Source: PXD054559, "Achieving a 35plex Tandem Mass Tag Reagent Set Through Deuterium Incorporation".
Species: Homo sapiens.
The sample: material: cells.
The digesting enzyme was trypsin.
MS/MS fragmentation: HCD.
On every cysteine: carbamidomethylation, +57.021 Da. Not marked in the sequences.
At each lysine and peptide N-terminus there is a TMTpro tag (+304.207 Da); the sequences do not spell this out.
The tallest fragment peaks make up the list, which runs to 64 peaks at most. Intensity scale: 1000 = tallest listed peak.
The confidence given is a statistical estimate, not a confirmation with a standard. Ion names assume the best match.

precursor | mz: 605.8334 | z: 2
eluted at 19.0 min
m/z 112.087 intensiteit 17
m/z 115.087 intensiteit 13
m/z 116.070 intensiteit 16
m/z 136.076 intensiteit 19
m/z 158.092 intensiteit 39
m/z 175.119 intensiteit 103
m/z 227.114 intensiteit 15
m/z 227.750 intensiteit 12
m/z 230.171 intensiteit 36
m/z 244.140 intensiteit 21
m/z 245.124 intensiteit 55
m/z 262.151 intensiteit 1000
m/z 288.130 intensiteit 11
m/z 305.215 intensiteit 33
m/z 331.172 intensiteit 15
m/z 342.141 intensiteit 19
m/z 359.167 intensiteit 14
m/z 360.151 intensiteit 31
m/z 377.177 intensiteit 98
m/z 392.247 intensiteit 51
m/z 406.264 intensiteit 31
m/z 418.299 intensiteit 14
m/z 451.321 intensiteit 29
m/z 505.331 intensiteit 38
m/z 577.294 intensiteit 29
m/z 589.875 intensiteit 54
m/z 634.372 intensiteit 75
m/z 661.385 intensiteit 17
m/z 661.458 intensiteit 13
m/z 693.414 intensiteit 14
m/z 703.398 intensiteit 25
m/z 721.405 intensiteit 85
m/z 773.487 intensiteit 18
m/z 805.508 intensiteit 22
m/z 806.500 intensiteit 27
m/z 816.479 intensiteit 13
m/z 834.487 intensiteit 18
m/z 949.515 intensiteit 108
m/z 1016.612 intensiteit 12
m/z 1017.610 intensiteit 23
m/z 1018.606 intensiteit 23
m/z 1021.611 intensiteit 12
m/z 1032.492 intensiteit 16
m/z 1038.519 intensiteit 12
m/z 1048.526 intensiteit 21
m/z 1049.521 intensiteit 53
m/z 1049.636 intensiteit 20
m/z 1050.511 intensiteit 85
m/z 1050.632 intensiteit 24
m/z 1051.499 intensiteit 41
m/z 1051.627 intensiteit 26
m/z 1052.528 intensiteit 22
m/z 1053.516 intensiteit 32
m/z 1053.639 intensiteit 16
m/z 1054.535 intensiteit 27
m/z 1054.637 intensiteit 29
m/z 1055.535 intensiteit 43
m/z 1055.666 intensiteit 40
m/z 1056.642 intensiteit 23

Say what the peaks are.
* 112.09 = imm(R-NH3)
* 158.09 = y1-NH3
* 175.12 = y1
* 244.14 = y2-H2O
* 245.12 = y2-NH3
* 262.15 = y2
* 305.22 = tag ion
* 359.17 = y3-H2O
* 360.15 = y3-NH3
* 377.18 = y3
* 392.25 = b1
* 505.33 = b2
* 577.29 = y5
* 634.37 = b3
* 693.41 = a4
* 703.40 = b4-H2O
* 721.41 = b4
* 816.48 = b5-H2O
* 834.49 = b5
* 949.52 = b6

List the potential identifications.
SLESIN[Deamidated]SR [confident, 99%]

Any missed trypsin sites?
None present.

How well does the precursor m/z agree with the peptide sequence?
Expected m/z 605.8336; deviation -0.3 ppm.

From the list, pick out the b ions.
b1, b2, b3, b4, b5 and b6.

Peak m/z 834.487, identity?
The annotation at m/z 834.487 is b5, which stands for the first 5 residues (SLESI), charge 1+.